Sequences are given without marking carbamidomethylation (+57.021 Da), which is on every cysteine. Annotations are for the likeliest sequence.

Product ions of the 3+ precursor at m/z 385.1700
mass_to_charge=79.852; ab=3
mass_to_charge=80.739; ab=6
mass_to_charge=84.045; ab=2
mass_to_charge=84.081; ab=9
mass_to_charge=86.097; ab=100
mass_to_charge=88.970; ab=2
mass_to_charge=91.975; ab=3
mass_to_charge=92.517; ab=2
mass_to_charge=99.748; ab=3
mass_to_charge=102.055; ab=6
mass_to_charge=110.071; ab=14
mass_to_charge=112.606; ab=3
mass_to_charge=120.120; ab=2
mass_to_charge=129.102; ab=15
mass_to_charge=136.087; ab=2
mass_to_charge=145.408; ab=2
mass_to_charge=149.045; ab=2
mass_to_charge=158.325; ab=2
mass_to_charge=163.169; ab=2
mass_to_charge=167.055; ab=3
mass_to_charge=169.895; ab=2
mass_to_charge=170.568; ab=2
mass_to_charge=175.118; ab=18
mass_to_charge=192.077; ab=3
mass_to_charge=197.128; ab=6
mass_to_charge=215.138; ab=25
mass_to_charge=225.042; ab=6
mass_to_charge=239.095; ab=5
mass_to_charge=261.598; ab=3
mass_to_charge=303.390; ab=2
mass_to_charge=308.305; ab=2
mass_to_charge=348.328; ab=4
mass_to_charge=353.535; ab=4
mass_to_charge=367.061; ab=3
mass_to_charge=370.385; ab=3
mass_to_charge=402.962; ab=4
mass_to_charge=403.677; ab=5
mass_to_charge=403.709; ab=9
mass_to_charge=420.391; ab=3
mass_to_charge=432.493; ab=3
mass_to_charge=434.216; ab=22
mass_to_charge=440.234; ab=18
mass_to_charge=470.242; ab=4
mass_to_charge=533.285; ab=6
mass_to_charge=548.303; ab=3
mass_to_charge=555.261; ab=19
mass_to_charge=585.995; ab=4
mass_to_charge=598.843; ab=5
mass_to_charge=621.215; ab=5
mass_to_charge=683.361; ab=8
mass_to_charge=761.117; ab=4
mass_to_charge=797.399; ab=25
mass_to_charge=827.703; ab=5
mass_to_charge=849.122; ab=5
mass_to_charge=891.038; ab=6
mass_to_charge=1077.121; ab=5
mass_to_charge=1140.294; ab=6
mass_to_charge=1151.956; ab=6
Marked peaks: 110.071: imm H, 175.118: y_1, 434.216: y_3, 533.285: y_4, 621.215: b_5
Peptide: AHDCHVVCR [0.85]; or other [0.15]
Mods: only the fixed ones; Molecular formula: C45H72N18O14S2; Precursor error: -3.0 ppm; Matched intensity: 14%; Cleavages seen: 3 of 8; Residues whose order the peaks leave open: A1-H5, V7-C8

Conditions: This sample is of Schistosoma mansoni origin. The sample: material: esophageal fragment of adult worm; time: adult, 45 days after mouse infection. Proteins were digested with trypsin. The instrument used was Q Exactive HF.